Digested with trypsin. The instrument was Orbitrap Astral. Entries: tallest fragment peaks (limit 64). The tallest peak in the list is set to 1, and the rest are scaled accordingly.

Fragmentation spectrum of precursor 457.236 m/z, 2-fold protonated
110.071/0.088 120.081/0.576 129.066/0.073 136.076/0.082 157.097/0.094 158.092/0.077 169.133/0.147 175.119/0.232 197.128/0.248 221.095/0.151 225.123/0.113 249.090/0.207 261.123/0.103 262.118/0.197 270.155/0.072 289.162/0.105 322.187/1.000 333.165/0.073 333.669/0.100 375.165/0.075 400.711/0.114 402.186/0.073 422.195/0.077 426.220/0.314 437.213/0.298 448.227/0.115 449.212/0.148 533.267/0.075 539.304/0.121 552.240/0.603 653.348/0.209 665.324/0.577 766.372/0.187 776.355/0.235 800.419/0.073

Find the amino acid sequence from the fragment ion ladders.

The neutral mass is 912.457 Da for the 2+ precursor at m/z 457.236.

The y-ion series, read from the C-terminus, with a start of 19.018 (water plus a proton):
y1 175.119: +156.101 = R
y2 289.162: +114.043 = N
y3 426.220: +137.058 = H
y4 539.304: +113.084 = L/I
y5 653.348: +114.044 = N
y6 800.419: +147.071 = F
Remainder from the last y ion to MH+: 113.05 = A with the terminal +42.01

From a start of one proton (1.007), the b ions read from the N-terminal end:
b2 261.123: +260.116 = maybe L/I + M(+15.99), or P + Y; order not shown
b3 375.165: +114.042 = N

The peptide (ac)-AFNIHNR is the match, with a theoretical mass of 912.457 Da. The ladders do not distinguish L from I.

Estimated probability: 99%
What each peak is: 175.119: y1 | 289.162: y2 | 426.220: y3 | 539.304: y4 | 270.155: y4^2 | 653.348: y5 | 800.419: y6 | 400.711: y6^2 | 261.123: b2 | 375.165: b3 | 158.092: y1-NH3 | 448.227: parent-H2O^2 | 110.071: imm. H | 120.081: imm. F